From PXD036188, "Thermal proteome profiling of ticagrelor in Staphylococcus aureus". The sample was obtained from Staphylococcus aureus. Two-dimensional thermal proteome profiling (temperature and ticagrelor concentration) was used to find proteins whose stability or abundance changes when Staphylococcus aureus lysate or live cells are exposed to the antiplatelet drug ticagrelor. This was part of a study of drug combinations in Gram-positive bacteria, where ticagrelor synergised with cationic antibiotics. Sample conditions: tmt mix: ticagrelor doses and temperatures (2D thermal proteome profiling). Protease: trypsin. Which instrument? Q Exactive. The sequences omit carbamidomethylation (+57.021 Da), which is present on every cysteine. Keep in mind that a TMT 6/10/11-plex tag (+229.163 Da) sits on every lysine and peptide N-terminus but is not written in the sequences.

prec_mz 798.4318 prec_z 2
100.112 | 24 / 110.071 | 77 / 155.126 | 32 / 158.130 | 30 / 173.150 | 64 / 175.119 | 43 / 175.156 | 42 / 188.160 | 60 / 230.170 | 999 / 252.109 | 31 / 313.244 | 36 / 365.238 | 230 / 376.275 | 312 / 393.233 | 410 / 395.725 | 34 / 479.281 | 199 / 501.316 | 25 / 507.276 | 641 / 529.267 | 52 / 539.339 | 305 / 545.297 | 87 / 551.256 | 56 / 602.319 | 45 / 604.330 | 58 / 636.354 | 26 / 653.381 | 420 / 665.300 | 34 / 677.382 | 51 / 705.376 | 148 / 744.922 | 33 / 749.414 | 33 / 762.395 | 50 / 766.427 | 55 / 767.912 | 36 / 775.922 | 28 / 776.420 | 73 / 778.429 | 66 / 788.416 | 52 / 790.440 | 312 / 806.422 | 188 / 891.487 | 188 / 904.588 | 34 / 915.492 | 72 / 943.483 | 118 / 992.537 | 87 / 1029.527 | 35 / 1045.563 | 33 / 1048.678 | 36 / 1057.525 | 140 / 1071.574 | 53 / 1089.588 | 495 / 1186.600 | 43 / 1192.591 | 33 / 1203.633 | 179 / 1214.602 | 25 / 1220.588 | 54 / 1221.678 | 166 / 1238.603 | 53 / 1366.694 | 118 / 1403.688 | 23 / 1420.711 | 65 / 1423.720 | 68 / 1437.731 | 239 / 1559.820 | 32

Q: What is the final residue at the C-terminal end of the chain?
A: Lysine, K.

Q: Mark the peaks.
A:
m/z 376.275: y1 +K
m/z 539.339: y2 +Y
m/z 653.381: y3 +N
m/z 790.440: y4 +H
m/z 395.725: y4^2
m/z 891.487: y5 +T
m/z 992.537: y6 +T
m/z 1089.588: y7 +P
m/z 545.297: y7^2
m/z 1203.633: y8 +N
m/z 602.319: y8^2
m/z 393.233: b1 +Y
m/z 507.276: b2 +N
m/z 604.330: b3 +P
m/z 705.376: b4 +T
m/z 806.422: b5 +T
m/z 943.483: b6 +H
m/z 1057.525: b7 +N
m/z 529.267: b7^2
m/z 1220.588: b8 +Y
m/z 636.354: y3-NH3
m/z 1071.574: y7-H2O
m/z 1186.600: y8-NH3
m/z 788.416: b5-H2O
m/z 365.238: a1
m/z 479.281: a2
m/z 677.382: a4
m/z 778.429: a5
m/z 915.492: a6
m/z 1029.527: a7
m/z 1192.591: a8
m/z 252.109: HN internal
m/z 551.256: PTTHN internal
m/z 110.071: imm(H)
m/z 230.170: intact tag

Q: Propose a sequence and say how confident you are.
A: YNPTTHNYK - high, 99%

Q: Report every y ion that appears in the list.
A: y1, y2, y3, y4, y5, y6, y7 and y8.

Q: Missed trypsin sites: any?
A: No missed sites.

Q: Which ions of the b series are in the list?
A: b1, b2, b3, b4, b5, b6, b7 and b8.

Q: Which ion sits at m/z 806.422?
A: The signal at m/z 806.422 is annotated b5: the first 5 residues (YNPTT), charge 1+.